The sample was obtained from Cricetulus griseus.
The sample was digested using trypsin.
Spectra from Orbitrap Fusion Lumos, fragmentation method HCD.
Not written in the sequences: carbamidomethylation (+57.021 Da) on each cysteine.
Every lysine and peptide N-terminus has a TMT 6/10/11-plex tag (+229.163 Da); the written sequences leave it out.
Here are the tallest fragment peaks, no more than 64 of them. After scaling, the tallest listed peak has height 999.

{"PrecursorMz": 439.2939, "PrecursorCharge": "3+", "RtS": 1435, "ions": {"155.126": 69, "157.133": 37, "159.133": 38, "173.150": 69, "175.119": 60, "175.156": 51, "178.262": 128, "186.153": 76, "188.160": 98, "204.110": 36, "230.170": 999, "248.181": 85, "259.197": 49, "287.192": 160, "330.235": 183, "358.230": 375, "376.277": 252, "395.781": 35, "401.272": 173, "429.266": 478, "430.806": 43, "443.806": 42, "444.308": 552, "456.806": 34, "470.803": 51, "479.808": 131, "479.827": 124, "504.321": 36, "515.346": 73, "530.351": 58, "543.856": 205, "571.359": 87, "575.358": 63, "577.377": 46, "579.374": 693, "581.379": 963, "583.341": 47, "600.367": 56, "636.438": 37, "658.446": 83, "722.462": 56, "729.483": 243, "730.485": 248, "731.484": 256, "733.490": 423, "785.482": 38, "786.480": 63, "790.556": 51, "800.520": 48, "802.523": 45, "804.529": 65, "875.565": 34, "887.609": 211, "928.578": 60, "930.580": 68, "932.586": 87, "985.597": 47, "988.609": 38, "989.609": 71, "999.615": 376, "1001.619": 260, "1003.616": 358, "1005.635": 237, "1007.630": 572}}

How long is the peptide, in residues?
Peptide length = 7 residues.

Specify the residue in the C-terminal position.
K, that is, lysine.

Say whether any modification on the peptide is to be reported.
No modifications to list.

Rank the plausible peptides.
GAAPGKK
Assignment confidence: confident

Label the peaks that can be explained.
230.170 is whole tag; 444.308 is y4^2; 429.266 is b3; 358.230 is b2; 376.277 is y1; 887.609 is y4; 330.235 is a2; 401.272 is a3; 287.192 is b1; 479.827 is y5^2; 515.346 is y6^2; 470.803 is b6^2; 790.556 is y3; 259.197 is a1; 583.341 is b5; 395.781 is y3^2

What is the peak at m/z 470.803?
The ion observed at m/z 470.803 is b6^2. It represents the first 6 residues (GAAPGK), charge 2+.